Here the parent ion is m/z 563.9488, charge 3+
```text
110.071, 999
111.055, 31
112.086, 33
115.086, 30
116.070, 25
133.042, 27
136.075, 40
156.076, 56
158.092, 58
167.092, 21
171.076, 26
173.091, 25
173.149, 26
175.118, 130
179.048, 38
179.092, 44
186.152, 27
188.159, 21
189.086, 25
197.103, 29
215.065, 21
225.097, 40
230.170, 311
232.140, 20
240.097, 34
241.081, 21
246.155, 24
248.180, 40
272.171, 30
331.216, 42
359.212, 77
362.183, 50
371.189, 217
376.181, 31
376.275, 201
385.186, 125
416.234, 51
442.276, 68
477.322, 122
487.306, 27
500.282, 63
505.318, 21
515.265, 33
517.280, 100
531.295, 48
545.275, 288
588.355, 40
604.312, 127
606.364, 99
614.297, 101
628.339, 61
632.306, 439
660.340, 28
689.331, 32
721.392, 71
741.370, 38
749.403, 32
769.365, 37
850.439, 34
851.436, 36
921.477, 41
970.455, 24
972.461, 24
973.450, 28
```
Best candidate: (tmt)-EGESHAEN(deam)ETK(tmt), confident
Modifications: a TMT 6/10/11-plex tag on the N-terminus, deamidation on N8 and a TMT 6/10/11-plex tag on K11
Chemical formula: C64[13C]8H114N16[15N]2O28
Monoisotopic mass: 1688.8259 Da
Precursor mass error: -0.8 ppm
Matched intensity: 68%
Backbone bonds with an ion: 10 of 10
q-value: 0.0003
Protein: Caveolae-associated protein 2 (CAVIN2, O95810)
Taxon: Homo sapiens
Precursor neutral mass: 1688.825 Da
Stretches of unproven order: none
Annotation: {"y1+": 376.275, "y2+": 477.322, "y3+": 606.364, "y4+": 721.392, "y5+": 850.439, "y6+": 921.477, "b1+": 359.212, "b2+": 416.234, "b3+": 545.275, "b4+": 632.306, "b5+": 769.365, "b5++": 385.186, "y3-H2O+": 588.355, "b4-H2O+": 614.297, "b5-H2O++": 376.181, "a1+": 331.216, "a3+": 517.280, "a4+": 604.312, "a5+": 741.370, "SH-CO internal": 197.103, "SH internal": 225.097, "imm(H)": 110.071, "tag ion": 230.170, "y5+ 13C": 851.436}

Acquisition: The specimen is from Homo sapiens. Sample conditions: strain: KKU-055; material: biliary tract cancer cells; extract: whole proteome. Digestion of the proteins employed trypsin. Which instrument? Q Exactive.